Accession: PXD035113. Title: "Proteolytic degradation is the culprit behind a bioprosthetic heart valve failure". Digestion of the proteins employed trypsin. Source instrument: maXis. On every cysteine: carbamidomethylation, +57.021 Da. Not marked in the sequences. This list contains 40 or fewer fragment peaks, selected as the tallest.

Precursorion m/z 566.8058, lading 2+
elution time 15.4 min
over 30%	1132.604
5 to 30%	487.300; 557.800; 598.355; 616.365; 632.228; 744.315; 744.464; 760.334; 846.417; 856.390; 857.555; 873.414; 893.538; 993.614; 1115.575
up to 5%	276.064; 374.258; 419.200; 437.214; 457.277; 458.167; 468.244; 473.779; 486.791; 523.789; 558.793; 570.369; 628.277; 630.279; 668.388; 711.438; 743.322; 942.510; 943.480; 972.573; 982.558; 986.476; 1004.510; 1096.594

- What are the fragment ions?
  616.365 [y5], 744.464 [y6], 857.555 [y7], 972.573 [y8], 486.791 [y8++], 276.064 [b2], 760.334 [b6], 873.414 [b7], 437.214 [b7++], 598.355 [y5-H2O], 628.277 [b5-H2O], 856.390 [b7-NH3], 557.800 [precursor-H2O++], 1132.604 [precursor]

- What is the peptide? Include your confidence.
  CDLKENLLK (secure)